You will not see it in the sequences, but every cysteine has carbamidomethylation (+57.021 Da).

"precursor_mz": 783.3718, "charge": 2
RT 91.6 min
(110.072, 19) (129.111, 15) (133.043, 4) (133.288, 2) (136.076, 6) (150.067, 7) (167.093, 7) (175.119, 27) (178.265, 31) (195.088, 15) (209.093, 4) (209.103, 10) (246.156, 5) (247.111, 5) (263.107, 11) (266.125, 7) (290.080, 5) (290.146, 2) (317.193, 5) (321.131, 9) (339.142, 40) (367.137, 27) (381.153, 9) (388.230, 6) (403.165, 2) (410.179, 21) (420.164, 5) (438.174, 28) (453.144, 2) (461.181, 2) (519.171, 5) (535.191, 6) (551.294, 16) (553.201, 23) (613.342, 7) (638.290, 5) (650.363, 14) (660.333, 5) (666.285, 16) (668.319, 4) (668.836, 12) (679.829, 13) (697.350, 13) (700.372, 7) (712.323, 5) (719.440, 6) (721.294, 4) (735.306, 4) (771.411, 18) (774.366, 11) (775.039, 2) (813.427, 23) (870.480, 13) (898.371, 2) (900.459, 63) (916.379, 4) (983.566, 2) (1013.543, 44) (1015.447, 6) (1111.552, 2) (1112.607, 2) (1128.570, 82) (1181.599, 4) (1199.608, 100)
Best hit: GDGHADLSYVYAAAR (firm)
Mods: none; Chemical formula: C68H100N20O23; Calculated monoisotopic mass: 1564.7270 Da; Error: +1.3 ppm; Species: Rhizobium etli; Observed mass: 1564.729 Da
Peak identities: 175.119 (y1) | 246.156 (y2) | 317.193 (y3) | 388.230 (y4) | 551.294 (y5) | 650.363 (y6) | 813.427 (y7) | 900.459 (y8) | 1013.543 (y9) | 1128.570 (y10) | 1199.608 (y11) | 668.836 (y12++) | 697.350 (y13++) | 367.137 (b4) | 438.174 (b5) | 553.201 (b6) | 666.285 (b7) | 916.379 (b9) | 1015.447 (b10) | 1111.552 (y10-NH3) | 1181.599 (y11-H2O) | 420.164 (b5-H2O) | 535.191 (b6-H2O) | 735.306 (b8-H2O) | 898.371 (b9-H2O) | 339.142 (a4) | 410.179 (a5) | 638.290 (a7) | 774.366 (p-H2O++) | 167.093 (internal-GH-CO) | 195.088 (internal-GH) | 209.103 (internal-HA) | 266.125 (internal-GHA) | 381.153 (internal-DGHA) | 110.072 (imm(H)) | 136.076 (imm(Y))

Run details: The sample was taken from Rhizobium etli CFN 42. Sample details: strain: CFN42; material: free-living cells; setting: free-living culture; time: 6 h growth; medium: minimal medium with ammonium chloride and succinate. Proteins were proteolysed with trypsin. Spectra were acquired by HCD fragmentation; the instrument was LTQ.